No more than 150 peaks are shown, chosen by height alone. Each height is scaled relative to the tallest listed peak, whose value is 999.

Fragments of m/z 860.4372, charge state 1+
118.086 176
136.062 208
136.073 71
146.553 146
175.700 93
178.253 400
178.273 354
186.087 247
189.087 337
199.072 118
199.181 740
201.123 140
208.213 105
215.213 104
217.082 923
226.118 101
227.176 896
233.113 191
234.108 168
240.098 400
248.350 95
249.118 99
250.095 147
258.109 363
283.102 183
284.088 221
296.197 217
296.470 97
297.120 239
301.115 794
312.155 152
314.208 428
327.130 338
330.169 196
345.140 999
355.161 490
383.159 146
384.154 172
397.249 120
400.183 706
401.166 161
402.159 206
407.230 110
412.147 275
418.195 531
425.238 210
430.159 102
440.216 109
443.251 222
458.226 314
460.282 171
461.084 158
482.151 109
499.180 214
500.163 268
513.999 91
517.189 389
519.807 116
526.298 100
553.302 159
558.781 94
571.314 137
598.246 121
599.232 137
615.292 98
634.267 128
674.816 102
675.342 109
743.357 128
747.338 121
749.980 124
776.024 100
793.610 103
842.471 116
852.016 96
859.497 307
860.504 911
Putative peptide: LLSEQGDV [high, 99%]
Mods: none
Calculated monoisotopic mass: 859.4287 Da
Mass error: +1.4 ppm
Matched intensity: 42%
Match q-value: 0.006
Annotation: 118.086 y1, 199.181 a2, 227.176 b2, 233.113 y2, 301.115 int QGD, 312.155 int LSE-H2O, 314.208 b3, 327.130 int SEQ-H2O, 330.169 int LSE, 345.140 int SEQ, 400.183 y4-H2O, 401.166 y4-NH3, 402.159 int SEQG, 418.195 y4, 425.238 b4-H2O, 430.159 int EQGD, 443.251 b4, 458.226 int LSEQ, 553.302 b5-H2O, 571.314 b5, 634.267 y6, 743.357 b7

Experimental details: Sample: Homo sapiens. Experimental condition: clinical group: acute myeloid leukemia; extract: HLA-bound peptides (immunoprecipitation). The experiment did not involve protease digestion of the sample. Spectra were acquired by HCD fragmentation.